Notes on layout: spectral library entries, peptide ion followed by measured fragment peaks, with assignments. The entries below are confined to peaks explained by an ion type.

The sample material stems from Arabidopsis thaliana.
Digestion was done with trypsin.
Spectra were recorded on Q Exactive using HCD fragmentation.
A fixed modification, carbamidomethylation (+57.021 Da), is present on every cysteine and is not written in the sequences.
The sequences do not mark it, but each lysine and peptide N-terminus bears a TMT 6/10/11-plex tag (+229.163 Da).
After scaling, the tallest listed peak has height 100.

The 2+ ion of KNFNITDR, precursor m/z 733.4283
<peaks>
175.119;100 (y1)
230.170;35 (cleaved tag)
290.143;6 (y2)
391.191;6 (y3)
481.794;15 (b4++)
504.273;7 (y4)
538.337;9 (b5++)
559.429;6 (a1)
587.425;16 (b1)
588.857;9 (b6++)
618.317;8 (y5)
646.374;41 (b7++)
701.466;8 (b2)
724.425;35 (precursor-H2O++)
724.919;97 (precursor-NH3++)
765.384;5 (y6)
820.536;6 (a3)
848.526;4 (b3)
879.442;14 (y7)
962.578;16 (b4)
1047.664;4 (a5)
1075.651;9 (b5)
1176.688;4 (b6)
1274.698;6 (b7-NH3)
1291.734;82 (b7)
</peaks>
How sure: almost certain, 99%

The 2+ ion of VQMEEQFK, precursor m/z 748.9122
<peaks>
230.170;100 (cleaved tag)
301.242;37 (a1)
329.238;49 (b1)
376.275;38 (y1)
429.304;4 (a2)
457.296;40 (b2)
523.344;24 (y2)
560.343;7 (a3)
588.339;16 (b3)
634.379;5 (y3-NH3)
651.401;21 (y3)
689.386;8 (a4)
717.380;26 (b4)
739.904;13 (precursor-H2O++)
740.403;22 (precursor-NH3++)
762.436;5 (y4-H2O)
780.445;27 (y4)
818.427;6 (a5)
846.422;32 (b5)
891.473;4 (y5-H2O)
909.487;24 (y5)
974.481;32 (b6)
1040.528;26 (y6)
1093.554;5 (a7)
1121.547;17 (b7)
1150.571;9 (y7-H2O)
1151.561;20 (y7-NH3)
1168.587;36 (y7)
</peaks>
How sure: almost certain, 99%

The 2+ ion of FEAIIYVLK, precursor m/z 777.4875
<peaks>
120.079;5 (F immonium)
136.075;6 (Y immonium)
230.170;90 (cleaved tag)
277.154;4 (int(IY))
349.243;20 (a1)
376.274;69 (y1)
377.235;34 (b1)
427.252;6 (int(EAII))
478.283;13 (a2)
489.360;56 (y2)
506.279;62 (b2)
549.325;13 (a3)
577.317;83 (b3)
588.429;37 (y3)
662.407;18 (a4)
690.401;96 (b4)
751.492;77 (y4)
768.489;5 (precursor-H2O++)
775.484;6 (a5)
803.483;100 (b5)
864.574;53 (y5)
966.546;65 (b6)
977.662;24 (y6)
1048.694;34 (y7)
1065.614;45 (b7)
1177.738;24 (y8)
1178.715;25 (b8)
</peaks>
How sure: almost certain, 99%